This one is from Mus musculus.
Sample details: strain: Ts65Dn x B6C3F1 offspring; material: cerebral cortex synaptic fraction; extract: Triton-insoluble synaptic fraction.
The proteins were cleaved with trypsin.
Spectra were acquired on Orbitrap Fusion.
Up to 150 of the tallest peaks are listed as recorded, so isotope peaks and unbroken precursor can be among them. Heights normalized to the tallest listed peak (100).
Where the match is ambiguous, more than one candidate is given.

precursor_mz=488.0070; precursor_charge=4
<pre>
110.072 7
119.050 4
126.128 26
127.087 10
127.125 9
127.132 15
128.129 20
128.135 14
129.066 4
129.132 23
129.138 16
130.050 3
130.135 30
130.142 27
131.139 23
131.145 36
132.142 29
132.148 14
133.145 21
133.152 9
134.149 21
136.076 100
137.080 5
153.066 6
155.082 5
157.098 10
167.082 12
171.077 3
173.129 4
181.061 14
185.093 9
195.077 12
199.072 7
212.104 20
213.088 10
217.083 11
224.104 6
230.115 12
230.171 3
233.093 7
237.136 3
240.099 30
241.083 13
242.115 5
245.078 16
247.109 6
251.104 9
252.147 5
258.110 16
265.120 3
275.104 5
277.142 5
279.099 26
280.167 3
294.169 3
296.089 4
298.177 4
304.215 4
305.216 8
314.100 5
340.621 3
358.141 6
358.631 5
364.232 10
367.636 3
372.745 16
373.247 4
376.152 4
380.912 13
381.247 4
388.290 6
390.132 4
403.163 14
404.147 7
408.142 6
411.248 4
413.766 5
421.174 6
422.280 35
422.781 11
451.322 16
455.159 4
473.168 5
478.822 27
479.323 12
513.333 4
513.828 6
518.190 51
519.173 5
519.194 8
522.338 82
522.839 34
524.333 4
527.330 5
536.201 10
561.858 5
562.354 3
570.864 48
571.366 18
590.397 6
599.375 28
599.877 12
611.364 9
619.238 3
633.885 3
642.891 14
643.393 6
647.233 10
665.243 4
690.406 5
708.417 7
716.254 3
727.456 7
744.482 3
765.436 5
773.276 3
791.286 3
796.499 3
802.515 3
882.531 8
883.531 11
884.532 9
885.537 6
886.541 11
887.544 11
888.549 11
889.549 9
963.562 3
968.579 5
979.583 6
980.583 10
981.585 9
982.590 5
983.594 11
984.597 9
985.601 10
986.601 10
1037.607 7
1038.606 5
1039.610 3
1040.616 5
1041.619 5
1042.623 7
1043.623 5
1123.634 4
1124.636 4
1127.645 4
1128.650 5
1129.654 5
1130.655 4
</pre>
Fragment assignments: 110.072 -> immonium H | 126.128 -> reporter | 127.087 -> internal-GP-CO | 127.125 -> reporter | 127.132 -> reporter | 128.129 -> reporter | 128.135 -> reporter | 129.132 -> reporter | 129.138 -> reporter | 130.135 -> reporter | 130.142 -> reporter | 131.139 -> reporter | 131.145 -> reporter | 132.142 -> reporter | 132.148 -> reporter | 133.145 -> reporter | 133.152 -> reporter | 134.149 -> reporter | 136.076 -> immonium Y | 137.080 -> immonium Y isotope | 155.082 -> internal-GP | 157.098 -> internal-PS-CO | 167.082 -> internal-PS-H2O | 185.093 -> internal-PS | 199.072 -> internal-ES-H2O | 217.083 -> internal-ES | 224.104 -> internal-SGP-H2O | 230.115 -> a2 | 237.136 -> internal-VH | 240.099 -> b2-H2O | 241.083 -> b2-NH3 | 242.115 -> internal-SGP | 245.078 -> internal-DE | 251.104 -> internal-YD-CO | 258.110 -> b2 | 279.099 -> internal-YD | 280.167 -> internal-PSI-H2O | 294.169 -> internal-HR | 298.177 -> internal-PSI | 304.215 -> y2++ | 305.216 -> whole tag | 364.232 -> y3-NH3++ | 372.745 -> y3++ | 373.247 -> y3++ isotope | 380.912 -> y7+++ | 381.247 -> y7+++ isotope | 390.132 -> internal-EYD-H2O | 403.163 -> b3-H2O | 404.147 -> b3-NH3 | 408.142 -> internal-EYD | 413.766 -> y4-NH3++ | 421.174 -> b3 | 422.280 -> y4++ | 422.781 -> y4++ isotope | 451.322 -> y1 | 478.822 -> y5++ | 479.323 -> y5++ isotope | 513.333 -> y6-H2O++ | 513.828 -> y6-NH3++ | 518.190 -> b4-H2O | 519.173 -> b4-NH3 | 519.194 -> b4-H2O isotope | 522.338 -> y6++ | 522.839 -> y6++ isotope | 536.201 -> b4 | 561.858 -> y7-H2O++ | 570.864 -> y7++ | 571.366 -> y7++ isotope | 590.397 -> y2-NH3 | 599.375 -> y8++ | 599.877 -> y8++ isotope | 633.885 -> y9-H2O++ | 642.891 -> y9++ | 643.393 -> y9++ isotope | 647.233 -> b5-H2O | 665.243 -> b5 | 690.406 -> internal-PSIVHR | 727.456 -> y3-NH3 | 744.482 -> y3 | 791.286 -> b7-H2O
Peptide candidates:
1. QEYDESGPSIVHRK(+304.21) (prob. 99%)
Modified residues: a TMTpro tag on K14; Calculated mass: 1947.9975 Da; Share of listed intensity explained: 74%; Bond coverage: 12 of 13; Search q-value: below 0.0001; Measured neutral mass: 1947.999 Da; Residues whose order the peaks leave open: Q1-E2